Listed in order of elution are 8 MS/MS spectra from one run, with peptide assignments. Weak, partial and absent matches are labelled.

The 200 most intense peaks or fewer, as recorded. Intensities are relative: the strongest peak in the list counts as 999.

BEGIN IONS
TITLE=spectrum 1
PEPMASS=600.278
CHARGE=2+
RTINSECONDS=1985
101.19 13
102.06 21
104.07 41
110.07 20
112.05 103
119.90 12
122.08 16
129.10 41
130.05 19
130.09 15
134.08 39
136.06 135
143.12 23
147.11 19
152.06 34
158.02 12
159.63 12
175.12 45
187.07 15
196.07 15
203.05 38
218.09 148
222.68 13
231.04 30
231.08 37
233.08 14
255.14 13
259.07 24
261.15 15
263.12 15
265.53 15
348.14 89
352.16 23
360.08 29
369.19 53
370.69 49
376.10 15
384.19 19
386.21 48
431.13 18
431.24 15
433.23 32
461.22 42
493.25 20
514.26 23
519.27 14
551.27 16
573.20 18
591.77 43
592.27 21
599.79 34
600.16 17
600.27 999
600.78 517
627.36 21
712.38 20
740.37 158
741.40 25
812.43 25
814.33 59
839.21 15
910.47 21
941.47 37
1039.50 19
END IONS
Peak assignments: y1 +R 175.12, y3 +PN 386.21, y5 +IQ 627.36, y6 +N 741.40, y7 +A 812.43, y8 +E 941.47, b2 +M(+15.99)E(-18.01) 259.07, b5 +EAN 573.20, b7 +IQ 814.33, y3-17 369.19, a2 231.08, precursor-17^2 591.77, precursor^2 600.27, imm. E 102.06, precursor-17^2 iso1 592.27, precursor^2 iso1 600.78
Rank 1: M(+15.99)E(-18.01)EANIQPNR
Estimated confidence: 0.90
Molecular formula: C48H78N16O18S
Intensity explained: 56%
From protein: Leucine-rich PPR motif-containing protein, mitochondrial (LRPPRC, P42704)
Species: Homo sapiens

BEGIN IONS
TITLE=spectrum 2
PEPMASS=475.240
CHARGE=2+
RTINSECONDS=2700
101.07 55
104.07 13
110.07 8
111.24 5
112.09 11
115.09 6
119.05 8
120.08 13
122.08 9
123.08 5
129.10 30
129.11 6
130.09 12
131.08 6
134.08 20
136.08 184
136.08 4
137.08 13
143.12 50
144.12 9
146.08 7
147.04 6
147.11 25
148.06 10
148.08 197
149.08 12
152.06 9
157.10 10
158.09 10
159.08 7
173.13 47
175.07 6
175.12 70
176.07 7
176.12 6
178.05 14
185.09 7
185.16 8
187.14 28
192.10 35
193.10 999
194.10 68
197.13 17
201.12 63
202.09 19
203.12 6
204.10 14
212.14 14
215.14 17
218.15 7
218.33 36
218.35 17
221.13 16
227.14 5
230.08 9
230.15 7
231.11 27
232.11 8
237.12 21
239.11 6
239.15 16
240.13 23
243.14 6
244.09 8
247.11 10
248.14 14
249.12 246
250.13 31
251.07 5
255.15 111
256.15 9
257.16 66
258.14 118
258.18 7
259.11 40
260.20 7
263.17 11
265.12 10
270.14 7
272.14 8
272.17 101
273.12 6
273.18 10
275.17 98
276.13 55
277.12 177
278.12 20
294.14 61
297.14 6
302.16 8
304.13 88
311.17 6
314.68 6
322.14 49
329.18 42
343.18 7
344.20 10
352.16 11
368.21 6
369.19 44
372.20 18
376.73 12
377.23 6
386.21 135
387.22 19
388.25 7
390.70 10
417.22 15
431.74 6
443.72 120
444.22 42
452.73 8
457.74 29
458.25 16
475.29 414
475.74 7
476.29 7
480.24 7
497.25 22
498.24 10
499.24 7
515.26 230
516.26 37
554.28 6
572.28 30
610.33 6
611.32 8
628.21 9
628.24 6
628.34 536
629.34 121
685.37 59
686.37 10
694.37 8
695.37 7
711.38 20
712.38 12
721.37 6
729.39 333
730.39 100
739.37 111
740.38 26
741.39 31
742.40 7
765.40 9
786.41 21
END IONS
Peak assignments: y1 +R 175.12, y2 +P 272.17, y3 +N 386.21, y4 +E 515.26, y5 +I 628.34, y5^2 314.68, y6 +T 729.39, b2 +(+57.02)-YT 322.14, y1-17 158.09, y2-17 255.15, y3-18 368.21, y3-17 369.19, y4-18 497.25, y5-18 610.33, y5-17 611.32, y6-18 711.38, b2-18 304.13, b3-18 417.22, a1 193.10, a2 294.14, internal TI-28 187.14, internal TI-18 197.13, internal TI 215.14, internal IE 243.14, internal EN 244.09, imm. R-17 112.09, imm. Y 136.08, imm. Y iso1 137.08, y1 iso1 176.12, a1 iso1 194.10, y2-17 iso1 256.15, y2 iso1 273.18, y3 iso1 387.22, y4 iso1 516.26, y5 iso1 629.34, y6-18 iso1 712.38, y6 iso1 730.39
Rank 1: (+57.02)-YTIENPR
Estimated confidence: 0.75

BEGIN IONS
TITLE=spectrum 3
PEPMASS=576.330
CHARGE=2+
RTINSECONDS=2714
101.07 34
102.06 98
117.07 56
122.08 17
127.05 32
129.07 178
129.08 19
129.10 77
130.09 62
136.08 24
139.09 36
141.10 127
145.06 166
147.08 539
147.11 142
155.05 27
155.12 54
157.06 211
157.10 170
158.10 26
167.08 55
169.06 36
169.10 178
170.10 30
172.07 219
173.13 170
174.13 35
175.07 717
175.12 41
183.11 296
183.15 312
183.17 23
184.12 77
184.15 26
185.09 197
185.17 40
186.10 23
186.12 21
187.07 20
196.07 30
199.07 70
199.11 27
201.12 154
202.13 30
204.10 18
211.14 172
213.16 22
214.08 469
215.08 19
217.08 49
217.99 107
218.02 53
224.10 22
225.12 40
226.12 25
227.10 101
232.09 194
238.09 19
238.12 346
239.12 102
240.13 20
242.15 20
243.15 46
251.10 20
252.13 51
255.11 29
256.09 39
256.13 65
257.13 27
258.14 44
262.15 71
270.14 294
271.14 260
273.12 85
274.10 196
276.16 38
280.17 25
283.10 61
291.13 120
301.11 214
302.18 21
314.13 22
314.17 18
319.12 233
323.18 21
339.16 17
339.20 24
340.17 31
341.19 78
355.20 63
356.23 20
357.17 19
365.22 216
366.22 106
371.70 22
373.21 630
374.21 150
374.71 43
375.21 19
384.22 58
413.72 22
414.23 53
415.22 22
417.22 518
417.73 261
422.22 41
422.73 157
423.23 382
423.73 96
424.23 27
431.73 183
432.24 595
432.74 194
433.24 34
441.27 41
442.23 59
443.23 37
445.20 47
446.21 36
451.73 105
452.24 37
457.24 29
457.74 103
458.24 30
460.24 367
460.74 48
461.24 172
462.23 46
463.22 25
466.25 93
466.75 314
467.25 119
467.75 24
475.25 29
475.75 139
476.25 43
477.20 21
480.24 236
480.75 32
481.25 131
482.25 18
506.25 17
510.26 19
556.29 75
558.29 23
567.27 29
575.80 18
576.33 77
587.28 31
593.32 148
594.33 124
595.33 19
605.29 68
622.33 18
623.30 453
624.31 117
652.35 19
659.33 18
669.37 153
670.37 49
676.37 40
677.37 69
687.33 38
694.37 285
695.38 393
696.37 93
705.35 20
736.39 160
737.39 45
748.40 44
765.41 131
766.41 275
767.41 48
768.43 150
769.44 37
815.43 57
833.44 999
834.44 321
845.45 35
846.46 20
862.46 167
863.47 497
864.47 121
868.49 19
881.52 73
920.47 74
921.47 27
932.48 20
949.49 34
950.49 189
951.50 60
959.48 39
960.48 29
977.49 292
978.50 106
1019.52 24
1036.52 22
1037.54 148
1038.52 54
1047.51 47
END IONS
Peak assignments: y1 +K 147.11, y2 +H(+57.02) 341.19, y4 +SQ 556.29, y5 +L 669.37, y6 +V 768.43, y7 +L 881.52, y7^2 441.27, b2 +GN 172.07, b3 +V 271.14, b4 +L 384.22, y1-18 129.10, y1-17 130.09, y2-18 323.18, y5-17 652.35, b2-17 155.05, a3 243.15, a4 356.23, precursor^2 576.33, imm. Q 101.07, y5 iso1 670.37, y6 iso1 769.44
Rank 1: GNVLVLSQH(+57.02)K
Estimated confidence: 0.40

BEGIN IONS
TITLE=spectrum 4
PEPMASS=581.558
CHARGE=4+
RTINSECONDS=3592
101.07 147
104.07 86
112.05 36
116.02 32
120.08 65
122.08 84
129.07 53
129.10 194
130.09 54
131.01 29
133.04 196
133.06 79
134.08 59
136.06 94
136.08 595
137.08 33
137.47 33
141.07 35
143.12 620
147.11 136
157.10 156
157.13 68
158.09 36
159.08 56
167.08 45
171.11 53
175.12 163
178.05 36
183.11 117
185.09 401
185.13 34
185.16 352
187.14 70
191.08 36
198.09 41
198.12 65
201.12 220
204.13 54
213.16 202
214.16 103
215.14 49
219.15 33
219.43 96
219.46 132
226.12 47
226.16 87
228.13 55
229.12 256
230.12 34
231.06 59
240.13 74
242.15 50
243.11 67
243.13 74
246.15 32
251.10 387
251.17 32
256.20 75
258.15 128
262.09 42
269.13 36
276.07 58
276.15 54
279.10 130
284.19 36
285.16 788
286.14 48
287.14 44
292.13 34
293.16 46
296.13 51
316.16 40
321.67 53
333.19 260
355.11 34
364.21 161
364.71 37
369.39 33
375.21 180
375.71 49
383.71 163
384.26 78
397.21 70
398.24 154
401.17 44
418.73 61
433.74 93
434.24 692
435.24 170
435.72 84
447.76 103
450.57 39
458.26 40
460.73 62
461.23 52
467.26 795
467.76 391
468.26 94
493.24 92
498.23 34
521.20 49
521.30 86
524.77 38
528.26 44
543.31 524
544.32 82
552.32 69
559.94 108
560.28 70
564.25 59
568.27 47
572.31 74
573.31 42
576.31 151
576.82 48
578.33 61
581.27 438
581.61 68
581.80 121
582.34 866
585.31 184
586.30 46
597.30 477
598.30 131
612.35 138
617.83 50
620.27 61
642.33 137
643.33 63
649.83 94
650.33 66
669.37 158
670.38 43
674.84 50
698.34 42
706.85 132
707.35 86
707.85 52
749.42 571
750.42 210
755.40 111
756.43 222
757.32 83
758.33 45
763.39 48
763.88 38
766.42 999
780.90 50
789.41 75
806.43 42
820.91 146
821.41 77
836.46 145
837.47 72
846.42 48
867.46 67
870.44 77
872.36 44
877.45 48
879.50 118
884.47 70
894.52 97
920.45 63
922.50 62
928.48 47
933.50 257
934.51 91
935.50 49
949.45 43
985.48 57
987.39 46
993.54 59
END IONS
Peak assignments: y1 +K 147.11, y4 +D(+57.02)RP 572.31, y5 +P 669.37, y7 +PK 894.52, y7^2 447.76, y10^2 +AGE 576.31, y11^2 +M(+15.99) 649.83, y12^2 +N 706.85, y13^2 +I 763.39, y14^2 +D 820.91, y15^2 +L 877.45, y15^3 585.31, b2 +VL 213.16, b3 +A 284.19, y1-18 129.10, y1-17 130.09, y2-18 226.16, y11-64^2 617.83, y12-17^2 698.34, b6-18 552.32, b17-18^2 867.46, a2 185.16, a3 256.20, imm. Q 101.07, y4 iso1 573.31, y10^2 iso1 576.82, y11^2 iso1 650.33, y5 iso1 670.38, y12^2 iso1 707.35, y12^2 iso2 707.85, y13^2 iso1 763.88, y14^2 iso1 821.41
Rank 1: VLAGQTLDINM(+15.99)AGEPKPD(+57.02)RPK
Estimated confidence: 0.35
Also possible: VLAGQTLDINM(+15.99)AGEPK(+57.02)PDRPK (0.05)
Localization is not certain.

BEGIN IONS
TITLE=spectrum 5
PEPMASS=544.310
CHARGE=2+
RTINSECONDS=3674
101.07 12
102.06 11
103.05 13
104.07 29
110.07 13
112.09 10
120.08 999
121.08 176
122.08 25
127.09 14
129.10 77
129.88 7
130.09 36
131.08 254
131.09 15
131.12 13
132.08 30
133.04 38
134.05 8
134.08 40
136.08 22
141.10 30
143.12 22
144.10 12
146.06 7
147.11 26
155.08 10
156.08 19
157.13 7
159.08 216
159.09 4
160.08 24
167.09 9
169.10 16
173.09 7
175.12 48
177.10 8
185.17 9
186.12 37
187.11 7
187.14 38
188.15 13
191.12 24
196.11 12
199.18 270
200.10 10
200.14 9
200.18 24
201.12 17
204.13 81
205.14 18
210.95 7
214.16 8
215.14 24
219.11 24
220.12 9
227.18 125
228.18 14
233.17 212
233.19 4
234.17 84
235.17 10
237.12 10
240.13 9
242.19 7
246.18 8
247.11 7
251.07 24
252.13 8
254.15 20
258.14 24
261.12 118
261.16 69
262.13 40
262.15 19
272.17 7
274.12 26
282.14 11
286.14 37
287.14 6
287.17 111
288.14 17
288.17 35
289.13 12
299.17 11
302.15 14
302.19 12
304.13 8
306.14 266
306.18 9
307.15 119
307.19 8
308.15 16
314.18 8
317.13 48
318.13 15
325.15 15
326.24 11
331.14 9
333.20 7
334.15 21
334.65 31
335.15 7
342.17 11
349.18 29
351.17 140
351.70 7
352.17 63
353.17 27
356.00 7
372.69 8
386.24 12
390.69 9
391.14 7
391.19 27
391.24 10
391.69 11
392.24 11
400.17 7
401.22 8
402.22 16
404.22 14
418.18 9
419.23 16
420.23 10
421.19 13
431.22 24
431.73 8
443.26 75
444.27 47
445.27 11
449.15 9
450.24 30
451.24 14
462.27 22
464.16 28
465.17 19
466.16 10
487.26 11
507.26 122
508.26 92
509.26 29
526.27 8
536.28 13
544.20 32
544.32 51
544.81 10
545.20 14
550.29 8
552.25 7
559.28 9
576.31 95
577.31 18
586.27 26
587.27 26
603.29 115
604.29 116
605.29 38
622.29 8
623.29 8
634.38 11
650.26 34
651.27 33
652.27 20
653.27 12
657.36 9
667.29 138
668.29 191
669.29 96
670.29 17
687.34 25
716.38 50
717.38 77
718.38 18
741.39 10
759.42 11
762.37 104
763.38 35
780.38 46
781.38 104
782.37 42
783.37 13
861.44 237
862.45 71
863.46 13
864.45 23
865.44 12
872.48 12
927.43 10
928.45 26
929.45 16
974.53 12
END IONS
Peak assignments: y1 +R 175.12, y3 +SS 349.18, y4 +L 462.27, y5 +N 576.31, y6 +E(+57.02) 762.37, y7 +V 861.44, y7^2 431.22, y8 +I 974.53, b2 +LI 227.18, b3 +V 326.24, y5-17 559.28, y6-18^2 372.69, a2 199.18, imm. R-17 112.09, a2 iso1 200.18, b2 iso1 228.18, y7^2 iso1 431.73, y5 iso1 577.31, y6 iso1 763.38, y7 iso1 862.45
Rank 1: LIVE(+57.02)NLSSR
Estimated confidence: 0.75

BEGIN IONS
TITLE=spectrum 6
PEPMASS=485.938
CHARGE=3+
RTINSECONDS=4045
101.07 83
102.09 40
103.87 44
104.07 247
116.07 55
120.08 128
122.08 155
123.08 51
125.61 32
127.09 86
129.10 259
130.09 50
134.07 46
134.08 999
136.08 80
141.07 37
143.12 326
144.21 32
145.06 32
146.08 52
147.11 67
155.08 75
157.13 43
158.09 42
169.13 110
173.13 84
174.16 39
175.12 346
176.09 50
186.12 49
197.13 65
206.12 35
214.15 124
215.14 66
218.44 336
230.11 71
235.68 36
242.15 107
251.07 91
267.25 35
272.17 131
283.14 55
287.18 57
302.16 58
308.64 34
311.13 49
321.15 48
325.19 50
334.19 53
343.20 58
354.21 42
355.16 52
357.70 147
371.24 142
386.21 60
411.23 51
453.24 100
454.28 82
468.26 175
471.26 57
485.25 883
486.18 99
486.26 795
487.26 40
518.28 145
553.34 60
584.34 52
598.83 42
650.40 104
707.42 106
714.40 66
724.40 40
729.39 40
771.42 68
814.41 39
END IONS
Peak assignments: y1 +R 175.12, y3 +PV 371.24, y3^2 186.12, y4 +M(+15.99) 518.28, y6 +PV 714.40, y6^2 357.70, y7 +G 771.42, y7^2 386.21, b2 +(+57.02)-LA 242.15, b3 +T 343.20, b4 +Q 471.26, b5 +L 584.34, y1-17 158.09, y3-17 354.21, y4-64 454.28, y5-64 553.34, y6-64 650.40, y7-64 707.42, y11-18^2 598.83, b3-18 325.19, b4-18 453.24, b7-18 724.40, a1 143.12, a2 214.15, imm. Q 101.07
Rank 1: (+57.02)-LATQLTGPVM(+15.99)PVR
Estimated confidence: 0.70

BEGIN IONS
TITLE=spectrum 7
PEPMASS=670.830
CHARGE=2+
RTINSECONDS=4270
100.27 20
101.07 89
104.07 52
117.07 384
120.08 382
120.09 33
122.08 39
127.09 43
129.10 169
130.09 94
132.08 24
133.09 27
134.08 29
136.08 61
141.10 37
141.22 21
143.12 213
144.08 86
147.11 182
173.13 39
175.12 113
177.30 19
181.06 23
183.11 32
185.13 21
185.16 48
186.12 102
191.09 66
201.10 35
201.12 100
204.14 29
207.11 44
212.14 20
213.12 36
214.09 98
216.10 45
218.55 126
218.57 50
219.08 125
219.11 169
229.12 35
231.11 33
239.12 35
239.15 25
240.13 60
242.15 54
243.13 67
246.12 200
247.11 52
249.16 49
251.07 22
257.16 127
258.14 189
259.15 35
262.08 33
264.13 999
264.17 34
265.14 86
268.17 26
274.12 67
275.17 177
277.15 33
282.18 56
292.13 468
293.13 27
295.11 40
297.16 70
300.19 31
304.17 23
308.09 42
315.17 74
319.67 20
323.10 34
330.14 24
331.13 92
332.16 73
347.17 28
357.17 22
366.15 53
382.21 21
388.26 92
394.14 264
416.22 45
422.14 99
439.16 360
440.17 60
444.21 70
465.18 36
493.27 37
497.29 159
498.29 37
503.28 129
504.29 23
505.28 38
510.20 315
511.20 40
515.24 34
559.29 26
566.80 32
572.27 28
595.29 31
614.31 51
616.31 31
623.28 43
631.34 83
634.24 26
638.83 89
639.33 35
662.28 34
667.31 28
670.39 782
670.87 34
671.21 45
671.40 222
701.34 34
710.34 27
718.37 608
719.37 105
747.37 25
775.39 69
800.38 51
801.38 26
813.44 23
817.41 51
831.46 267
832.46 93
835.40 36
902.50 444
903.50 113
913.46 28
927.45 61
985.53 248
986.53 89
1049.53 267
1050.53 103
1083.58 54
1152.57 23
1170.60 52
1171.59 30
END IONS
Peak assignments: y1 +K 147.11, y2 +Q 275.17, y3 +I 388.26, y4 +D 503.28, y5 +Q 631.34, y6 +S 718.37, y7 +L 831.46, y8 +A 902.50, y9 +M(+15.99) 1049.53, b2 +(+57.02)-SF 292.13, b3 +M(+15.99) 439.16, b4 +A 510.20, b5 +L 623.28, y1-18 129.10, y1-17 130.09, y2-18 257.16, y2-17 258.14, y5-17 614.31, y6-17 701.34, y7-18 813.44, y9-64 985.53, b2-18 274.12, b5-64 559.29, a1 117.07, a2 264.13, precursor-64^2 638.83, internal LS-28 173.13, internal LS-18 183.11, internal AL 185.13, internal M(+15.99)A-28 191.09, internal LS 201.12, internal SQ 216.10, internal M(+15.99)A 219.08, internal DI 229.12, internal IQ 242.15, internal FM(+15.99) 295.11, internal SQD 331.13, internal M(+15.99)AL 332.16, internal QDI 357.17, internal FM(+15.99)A 366.15, internal LSQD 444.21, imm. Q 101.07, imm. F 120.08, y2-17 iso1 259.15, a2 iso1 265.14, b2 iso1 293.13, b3 iso1 440.17, y4 iso1 504.29, b4 iso1 511.20, precursor-64^2 iso1 639.33, y6 iso1 719.37, y7 iso1 832.46, y8 iso1 903.50, y9-64 iso1 986.53, y9 iso1 1050.53
Rank 1: (+57.02)-SFM(+15.99)ALSQDIQK
Estimated confidence: 0.75

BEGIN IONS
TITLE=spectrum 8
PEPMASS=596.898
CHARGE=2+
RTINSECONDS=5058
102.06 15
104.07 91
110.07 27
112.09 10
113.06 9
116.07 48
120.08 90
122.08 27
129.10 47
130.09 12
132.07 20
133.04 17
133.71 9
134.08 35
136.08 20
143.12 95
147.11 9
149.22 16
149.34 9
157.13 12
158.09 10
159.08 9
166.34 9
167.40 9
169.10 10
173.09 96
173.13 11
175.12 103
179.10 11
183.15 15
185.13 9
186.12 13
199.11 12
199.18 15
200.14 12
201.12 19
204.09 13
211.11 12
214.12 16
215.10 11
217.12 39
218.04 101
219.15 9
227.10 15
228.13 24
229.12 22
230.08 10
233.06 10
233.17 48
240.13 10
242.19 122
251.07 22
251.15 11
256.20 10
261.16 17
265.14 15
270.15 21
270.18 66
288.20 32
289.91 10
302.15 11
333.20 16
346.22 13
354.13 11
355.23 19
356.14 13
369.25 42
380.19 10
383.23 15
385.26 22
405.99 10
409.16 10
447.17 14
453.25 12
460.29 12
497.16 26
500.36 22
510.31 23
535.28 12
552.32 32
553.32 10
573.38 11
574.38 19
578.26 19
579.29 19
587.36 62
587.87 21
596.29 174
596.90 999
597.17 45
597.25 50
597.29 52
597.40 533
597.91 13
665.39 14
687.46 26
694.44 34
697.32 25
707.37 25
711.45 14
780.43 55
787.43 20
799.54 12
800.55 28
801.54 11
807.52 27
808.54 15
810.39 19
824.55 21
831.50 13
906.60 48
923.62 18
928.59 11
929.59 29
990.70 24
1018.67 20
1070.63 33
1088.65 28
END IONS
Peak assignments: y1 +R 175.12, y2 +I 288.20, y3 +P 385.26, y6 +GIR 711.45, y7 +L 824.55, y8 +V 923.62, b2 +(+57.02)-LV 270.18, b3 +V 369.25, b7 808.54, b9 +PI 1018.67, y1-17 158.09, y6-17 694.44, y7-17 807.52, y8-17 906.60, a1 143.12, a2 242.19, precursor^2 596.90, imm. R-17 112.09
Rank 1: (+57.02)-LVVLGIRPIR
Estimated confidence: 0.65

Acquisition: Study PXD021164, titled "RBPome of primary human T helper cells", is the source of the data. The sample derives from Homo sapiens. Conditions of this sample: material: CD4+ T helper cells (TH0 culture); treatment: UV crosslinking; extract: oligo-dT RNA interactome capture eluate, RNase treated. The digestion used trypsin. The fragmentation method was HCD, and the measurements were made on Q Exactive HF.